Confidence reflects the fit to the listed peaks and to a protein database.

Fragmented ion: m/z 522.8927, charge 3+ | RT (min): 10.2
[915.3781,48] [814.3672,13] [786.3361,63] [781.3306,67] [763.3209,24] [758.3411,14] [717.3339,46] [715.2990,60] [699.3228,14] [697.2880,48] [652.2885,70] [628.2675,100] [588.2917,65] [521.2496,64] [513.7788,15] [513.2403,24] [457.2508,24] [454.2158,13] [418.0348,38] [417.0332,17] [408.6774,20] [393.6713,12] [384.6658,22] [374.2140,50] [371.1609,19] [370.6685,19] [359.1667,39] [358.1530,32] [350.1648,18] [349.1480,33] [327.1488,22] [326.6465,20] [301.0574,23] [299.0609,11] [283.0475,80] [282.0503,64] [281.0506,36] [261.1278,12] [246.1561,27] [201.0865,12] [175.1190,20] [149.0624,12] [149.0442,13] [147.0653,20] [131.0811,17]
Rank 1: SRDPGDSAEMM[+15.9949]QAR
Conf.: confident
Modifications: oxidation on M11
Calculated monoisotopic mass: 1565.6562 Da
Precursor mass error: +0.0 ppm
Organism: Escherichia coli
Observed mass: 1565.656 Da
Peak assignments: 628.27 (b6) | 652.29 (y5) | 781.33 (y6) | 588.29 (y5-CH4SO) | 521.25 (y4) | 786.34 (b8) | 715.30 (b7) | 374.21 (y3) | 915.38 (b9) | 697.29 (b7-H2O) | 717.33 (y6-CH4SO) | 359.17 (b3) | 349.15 (b7-H2O^2+) | 358.15 (b7^2+) | 246.16 (y2) | 457.25 (y4-CH4SO) | 763.32 (y6-H2O) | 513.24 (b5) | 384.67 (b8-H2O^2+) | 175.12 (y1) | 326.65 (y5^2+) | 758.34 (a8) | 261.13 (y4^2+) | 201.09 (int(AE)) | 393.67 (b8^2+)

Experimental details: The sample was obtained from Escherichia coli. Protease used: trypsin. Source instrument: Orbitrap Astral.